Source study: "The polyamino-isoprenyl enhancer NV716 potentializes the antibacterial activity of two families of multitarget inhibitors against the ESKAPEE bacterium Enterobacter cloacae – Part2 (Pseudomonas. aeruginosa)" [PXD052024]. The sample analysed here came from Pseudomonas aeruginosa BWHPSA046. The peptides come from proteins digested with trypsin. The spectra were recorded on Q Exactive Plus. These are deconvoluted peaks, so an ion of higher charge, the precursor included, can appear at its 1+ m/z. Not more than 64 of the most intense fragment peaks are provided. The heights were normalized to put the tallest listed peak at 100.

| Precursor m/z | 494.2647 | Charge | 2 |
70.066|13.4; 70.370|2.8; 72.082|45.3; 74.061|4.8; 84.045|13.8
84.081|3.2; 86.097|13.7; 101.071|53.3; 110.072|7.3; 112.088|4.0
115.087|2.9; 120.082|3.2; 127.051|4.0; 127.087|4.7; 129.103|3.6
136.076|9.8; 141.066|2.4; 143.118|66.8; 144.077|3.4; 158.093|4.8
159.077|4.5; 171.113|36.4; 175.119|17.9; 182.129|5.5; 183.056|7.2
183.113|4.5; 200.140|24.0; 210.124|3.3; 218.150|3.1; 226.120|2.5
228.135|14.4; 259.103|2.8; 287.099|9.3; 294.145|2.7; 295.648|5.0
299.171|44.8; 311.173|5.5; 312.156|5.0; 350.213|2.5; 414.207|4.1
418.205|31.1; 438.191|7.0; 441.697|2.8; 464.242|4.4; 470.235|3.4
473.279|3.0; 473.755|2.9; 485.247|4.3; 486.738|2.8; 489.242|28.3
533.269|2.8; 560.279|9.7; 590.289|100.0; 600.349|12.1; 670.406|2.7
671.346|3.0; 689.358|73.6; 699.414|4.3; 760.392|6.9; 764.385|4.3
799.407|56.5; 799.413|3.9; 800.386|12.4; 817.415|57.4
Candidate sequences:
1. AVQVTAGE(cam)R (more likely than not)
Measured neutral mass: 986.515 Da
Assigned peaks:
imm V	72.082
imm T	74.061
imm Q-NH3	84.045
imm Q	101.071
imm R-NH3	112.088
a2	143.118
y1-NH3	158.093
b2	171.113
y1	175.119
int VQ-CO	200.140
int VQ	228.135
y5^2+	295.648
b3	299.171
y3	418.205
y4	489.242
y5	590.289
y6-H2O	671.346
y6	689.358
y7-H2O	799.407
y7-NH3	800.386
y7	817.415